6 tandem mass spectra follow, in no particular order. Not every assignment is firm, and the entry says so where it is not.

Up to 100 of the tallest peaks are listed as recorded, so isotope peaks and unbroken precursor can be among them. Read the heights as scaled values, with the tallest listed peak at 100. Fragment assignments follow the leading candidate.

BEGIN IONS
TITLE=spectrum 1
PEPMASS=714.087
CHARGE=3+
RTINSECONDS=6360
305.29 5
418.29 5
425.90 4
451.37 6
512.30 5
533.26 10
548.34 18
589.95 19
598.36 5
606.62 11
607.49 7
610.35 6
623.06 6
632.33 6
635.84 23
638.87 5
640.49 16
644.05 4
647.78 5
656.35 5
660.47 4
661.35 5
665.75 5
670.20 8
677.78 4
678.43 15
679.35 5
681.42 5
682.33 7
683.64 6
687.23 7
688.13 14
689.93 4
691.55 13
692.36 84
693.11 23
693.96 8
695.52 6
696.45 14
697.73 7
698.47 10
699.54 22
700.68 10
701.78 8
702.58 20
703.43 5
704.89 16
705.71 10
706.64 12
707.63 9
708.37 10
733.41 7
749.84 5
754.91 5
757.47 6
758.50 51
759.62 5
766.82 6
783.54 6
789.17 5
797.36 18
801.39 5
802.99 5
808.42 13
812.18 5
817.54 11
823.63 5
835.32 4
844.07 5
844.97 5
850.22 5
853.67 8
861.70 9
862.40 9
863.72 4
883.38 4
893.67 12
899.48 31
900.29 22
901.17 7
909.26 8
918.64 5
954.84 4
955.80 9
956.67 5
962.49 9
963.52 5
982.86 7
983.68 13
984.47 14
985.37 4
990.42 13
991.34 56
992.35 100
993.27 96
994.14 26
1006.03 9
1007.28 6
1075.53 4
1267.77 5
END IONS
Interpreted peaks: 632.33 y5, 733.41 y6 +T, 962.49 y8 +TQ, 1075.53 y9 +L, 862.40 y12++ +K(tmtpro)NT, 418.29 b1 +(tmtpro)-L, 533.26 b4++ +K(tmtpro)NT, 589.95 b5++ +L, 640.49 b6++ +T, 704.89 b7++ +Q, 983.68 b12++, 708.37 precursor-H2O+++, 963.52 y8 iso1
Best match: (tmtpro)-LK(tmtpro)NTLTQTTENLR (likely, 75%) or something else (unlikely, 25%)

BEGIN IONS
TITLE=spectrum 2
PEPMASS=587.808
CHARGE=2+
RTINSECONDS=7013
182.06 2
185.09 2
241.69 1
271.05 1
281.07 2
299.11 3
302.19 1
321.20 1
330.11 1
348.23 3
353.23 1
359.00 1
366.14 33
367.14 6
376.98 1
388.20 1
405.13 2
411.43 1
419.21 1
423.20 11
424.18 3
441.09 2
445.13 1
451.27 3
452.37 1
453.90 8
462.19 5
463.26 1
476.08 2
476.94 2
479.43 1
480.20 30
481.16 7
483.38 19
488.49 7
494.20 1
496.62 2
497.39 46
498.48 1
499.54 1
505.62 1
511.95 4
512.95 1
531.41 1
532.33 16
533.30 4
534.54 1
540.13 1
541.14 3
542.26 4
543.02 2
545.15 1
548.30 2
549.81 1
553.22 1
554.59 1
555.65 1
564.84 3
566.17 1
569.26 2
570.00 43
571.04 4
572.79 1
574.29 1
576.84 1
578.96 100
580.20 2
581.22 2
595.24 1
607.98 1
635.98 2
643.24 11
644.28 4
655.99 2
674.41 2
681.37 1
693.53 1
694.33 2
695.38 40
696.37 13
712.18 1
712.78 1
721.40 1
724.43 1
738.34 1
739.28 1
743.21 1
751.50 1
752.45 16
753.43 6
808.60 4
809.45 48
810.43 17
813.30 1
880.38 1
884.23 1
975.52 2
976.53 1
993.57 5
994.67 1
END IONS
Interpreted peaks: -
Best match: unassigned

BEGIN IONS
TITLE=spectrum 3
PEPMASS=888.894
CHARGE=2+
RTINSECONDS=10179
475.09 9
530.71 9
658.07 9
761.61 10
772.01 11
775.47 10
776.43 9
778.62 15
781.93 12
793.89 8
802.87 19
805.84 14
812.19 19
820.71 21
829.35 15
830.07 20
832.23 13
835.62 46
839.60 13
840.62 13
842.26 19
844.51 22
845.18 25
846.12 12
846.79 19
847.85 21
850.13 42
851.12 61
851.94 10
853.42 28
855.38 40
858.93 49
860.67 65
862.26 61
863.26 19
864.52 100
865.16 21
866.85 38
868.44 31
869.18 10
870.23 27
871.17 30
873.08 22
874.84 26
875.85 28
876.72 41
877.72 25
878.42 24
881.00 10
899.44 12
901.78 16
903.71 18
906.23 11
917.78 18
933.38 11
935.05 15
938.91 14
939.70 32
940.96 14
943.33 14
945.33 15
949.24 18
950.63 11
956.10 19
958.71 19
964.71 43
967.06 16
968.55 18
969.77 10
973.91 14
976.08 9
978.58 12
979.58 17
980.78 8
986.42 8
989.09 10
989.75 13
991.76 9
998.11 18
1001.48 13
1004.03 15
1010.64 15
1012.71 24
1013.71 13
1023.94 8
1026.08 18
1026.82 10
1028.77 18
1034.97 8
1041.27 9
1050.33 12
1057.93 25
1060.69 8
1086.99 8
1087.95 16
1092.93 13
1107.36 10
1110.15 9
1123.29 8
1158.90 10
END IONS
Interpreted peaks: -
Best match: not identified

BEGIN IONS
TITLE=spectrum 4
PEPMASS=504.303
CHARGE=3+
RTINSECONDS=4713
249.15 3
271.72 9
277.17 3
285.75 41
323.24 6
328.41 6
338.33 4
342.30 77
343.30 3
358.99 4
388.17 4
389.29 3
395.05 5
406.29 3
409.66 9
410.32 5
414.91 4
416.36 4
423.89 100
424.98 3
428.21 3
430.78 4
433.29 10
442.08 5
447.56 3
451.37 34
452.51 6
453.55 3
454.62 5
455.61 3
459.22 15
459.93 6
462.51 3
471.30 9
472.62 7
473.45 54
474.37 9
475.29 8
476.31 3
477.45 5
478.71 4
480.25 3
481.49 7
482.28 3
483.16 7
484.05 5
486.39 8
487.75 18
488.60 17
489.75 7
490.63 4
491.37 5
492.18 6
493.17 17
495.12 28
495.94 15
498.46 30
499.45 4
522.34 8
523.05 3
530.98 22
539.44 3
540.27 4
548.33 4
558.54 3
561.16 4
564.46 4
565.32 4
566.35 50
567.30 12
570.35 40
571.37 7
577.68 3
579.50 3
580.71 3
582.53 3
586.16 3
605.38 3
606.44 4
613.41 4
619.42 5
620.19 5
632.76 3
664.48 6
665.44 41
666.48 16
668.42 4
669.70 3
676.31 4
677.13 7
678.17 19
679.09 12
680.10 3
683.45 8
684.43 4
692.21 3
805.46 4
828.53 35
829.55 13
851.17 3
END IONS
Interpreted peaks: 451.37 y1 +K(tmtpro), 566.35 y2 +D, 665.44 y3 +V, 828.53 y4 +Y, 471.30 y5++ +L, 433.29 b1 +(tmtpro)-Q, 570.35 b2 +H, 285.75 b2++, 683.45 b3 +L, 342.30 b3++, 423.89 b4++ +Y, 473.45 b5++ +V, 530.98 b6++ or y6-H2O++, 498.46 precursor-H2O+++, 452.51 y1 iso1, 567.30 y2 iso1, 571.37 b2 iso1, 666.48 y3 iso1, 684.43 b3 iso1, 829.55 y4 iso1
Best match: (tmtpro)-QHLYVDK(tmtpro) (probable, 85%) or something else (unlikely, 15%)

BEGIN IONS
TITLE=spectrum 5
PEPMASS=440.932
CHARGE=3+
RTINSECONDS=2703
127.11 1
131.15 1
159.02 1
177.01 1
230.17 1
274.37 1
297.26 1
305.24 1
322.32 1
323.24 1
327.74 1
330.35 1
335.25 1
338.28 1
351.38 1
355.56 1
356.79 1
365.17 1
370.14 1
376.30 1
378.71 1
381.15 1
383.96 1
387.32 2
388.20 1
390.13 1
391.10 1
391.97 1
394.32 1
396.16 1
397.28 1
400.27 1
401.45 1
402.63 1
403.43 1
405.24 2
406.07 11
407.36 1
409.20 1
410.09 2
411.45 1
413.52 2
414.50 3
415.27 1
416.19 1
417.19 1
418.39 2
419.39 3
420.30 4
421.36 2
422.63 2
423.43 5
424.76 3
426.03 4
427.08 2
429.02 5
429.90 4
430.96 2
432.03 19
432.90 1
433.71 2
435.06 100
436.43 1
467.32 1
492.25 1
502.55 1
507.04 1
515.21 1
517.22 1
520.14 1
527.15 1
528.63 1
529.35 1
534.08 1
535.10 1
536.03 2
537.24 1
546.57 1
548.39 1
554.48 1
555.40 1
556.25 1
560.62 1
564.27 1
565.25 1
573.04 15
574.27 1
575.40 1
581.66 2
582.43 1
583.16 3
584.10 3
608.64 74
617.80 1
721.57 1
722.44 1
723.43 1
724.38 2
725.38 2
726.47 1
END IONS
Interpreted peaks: -
Best match: unidentified

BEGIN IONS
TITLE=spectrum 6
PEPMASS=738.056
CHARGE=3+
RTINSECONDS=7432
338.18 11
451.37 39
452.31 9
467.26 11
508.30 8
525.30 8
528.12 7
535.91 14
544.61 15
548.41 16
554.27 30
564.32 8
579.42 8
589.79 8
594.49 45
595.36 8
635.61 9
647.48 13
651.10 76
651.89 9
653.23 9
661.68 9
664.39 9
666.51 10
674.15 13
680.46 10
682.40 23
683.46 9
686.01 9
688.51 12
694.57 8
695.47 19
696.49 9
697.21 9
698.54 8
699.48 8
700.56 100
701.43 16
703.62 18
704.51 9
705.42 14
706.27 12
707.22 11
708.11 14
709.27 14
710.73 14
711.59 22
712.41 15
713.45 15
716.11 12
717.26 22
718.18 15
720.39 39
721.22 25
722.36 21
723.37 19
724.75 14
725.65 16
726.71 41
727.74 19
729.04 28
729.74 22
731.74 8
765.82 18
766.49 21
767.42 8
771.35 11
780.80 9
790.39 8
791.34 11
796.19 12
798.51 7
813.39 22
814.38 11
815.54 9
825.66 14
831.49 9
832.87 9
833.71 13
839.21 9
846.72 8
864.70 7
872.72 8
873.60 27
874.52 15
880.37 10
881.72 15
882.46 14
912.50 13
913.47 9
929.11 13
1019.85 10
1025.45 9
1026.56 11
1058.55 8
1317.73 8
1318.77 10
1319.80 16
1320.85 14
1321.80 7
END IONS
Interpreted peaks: 338.18 y2 +YR, 467.26 y3 +E, 554.27 y4 +S, 682.40 y5 +Q, 813.39 y6 +M, 912.50 y7 +V, 1025.45 y8 +L, 832.87 y14++, 548.41 b3 +(tmtpro)-ATA, 872.72 b6 +PVQ, 594.49 b9++ +SEV, 651.10 b10++ +L, 700.56 b11++ +V, 873.60 b14++ +MQS, 1019.85 b16++ +EY, 664.39 y5-H2O, 864.70 b14-H2O++, 683.46 y5 iso1, 814.38 y6 iso1, 913.47 y7 iso1
Best match: (tmtpro)-ATAPVQSEVLVMQSEYR (probable, 90%)

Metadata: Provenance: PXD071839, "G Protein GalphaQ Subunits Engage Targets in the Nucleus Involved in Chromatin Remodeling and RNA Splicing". Organism of origin: Homo sapiens. Sample conditions: strain: HEK293A; material: cells; extract: streptavidin pulldown of biotinylated proteins; multiplexed conditions: Galphaq(Q209L)-TurboID, Galphaq(wild type)-TurboID, TurboID-CaaX control. Protease used: trypsin. The peptide ions were fragmented by CID; the mass spectrometer was Orbitrap Fusion. Fragments were measured at unit resolution, so match them within 0.5 m/z.